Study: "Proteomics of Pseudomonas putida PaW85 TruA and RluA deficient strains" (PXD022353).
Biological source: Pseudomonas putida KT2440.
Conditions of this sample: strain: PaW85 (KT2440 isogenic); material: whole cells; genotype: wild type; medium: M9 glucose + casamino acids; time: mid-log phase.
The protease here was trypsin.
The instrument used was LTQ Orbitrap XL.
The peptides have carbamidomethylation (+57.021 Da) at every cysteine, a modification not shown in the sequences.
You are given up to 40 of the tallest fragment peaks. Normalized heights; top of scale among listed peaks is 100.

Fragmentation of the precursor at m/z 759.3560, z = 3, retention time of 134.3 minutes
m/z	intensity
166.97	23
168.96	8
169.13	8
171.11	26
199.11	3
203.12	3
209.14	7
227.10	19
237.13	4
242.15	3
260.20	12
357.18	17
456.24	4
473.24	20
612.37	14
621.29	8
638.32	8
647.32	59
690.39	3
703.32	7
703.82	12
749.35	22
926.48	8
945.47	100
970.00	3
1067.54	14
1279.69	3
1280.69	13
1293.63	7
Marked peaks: 171.11 is b2, 242.15 is b3, 260.20 is y2, 357.18 is b4, 456.24 is b5, 473.24 is y8(2+), 621.29 is y5, 749.35 is y6, 945.47 is y8
Leading candidate: AVADVTMTNQDGQPVQMDDLK
Confidence: 90%
Mods: none; Monoisotopic mass: 2275.0460 Da; Precursor mass error: +0.1 ppm; Intensity explained: 48%; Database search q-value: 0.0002; From protein: Electron transport protein SCO1/SenC (PP_0111, Q88RL8); Precursor neutral mass: 2275.046 Da